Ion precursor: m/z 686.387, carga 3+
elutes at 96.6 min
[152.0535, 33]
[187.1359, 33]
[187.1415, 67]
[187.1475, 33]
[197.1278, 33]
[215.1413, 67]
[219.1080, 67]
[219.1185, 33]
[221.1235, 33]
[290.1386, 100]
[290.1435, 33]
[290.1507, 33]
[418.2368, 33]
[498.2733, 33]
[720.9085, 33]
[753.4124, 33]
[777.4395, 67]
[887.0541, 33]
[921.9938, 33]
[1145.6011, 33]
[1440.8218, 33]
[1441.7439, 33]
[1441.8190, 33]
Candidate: TLAFALPVVENLLEEDRK (prob. 0.60); alternatively anything else (prob. 0.40)
Precursor neutral mass: 2056.139 Da
Peak annotations:
[152.0535, 33] "unknown"
[187.1359, 33] "unknown"
[187.1415, 67] "a2"
[187.1475, 33] "unknown"
[197.1278, 33] "b2-H2O"
[215.1413, 67] "b2"
[219.1080, 67] "unknown"
[219.1185, 33] "unknown"
[221.1235, 33] "unknown"
[290.1386, 100] "unknown"
[290.1435, 33] "unknown"
[290.1507, 33] "int AFA"
[418.2368, 33] "y3"
[498.2733, 33] "unknown"
[720.9085, 33] "y12(2+)"
[753.4124, 33] "unknown"
[777.4395, 67] "y13(2+)"
[887.0541, 33] "unknown"
[921.9938, 33] "y16(2+)"
[1145.6011, 33] "y9"
[1440.8218, 33] "unknown"
[1441.7439, 33] "unknown"
[1441.8190, 33] "unknown"

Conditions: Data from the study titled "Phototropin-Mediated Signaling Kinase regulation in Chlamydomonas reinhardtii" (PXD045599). Species sampled: Chlamydomonas reinhardtii. Peptides were produced with trypsin as the protease. Which instrument? TripleTOF 5600.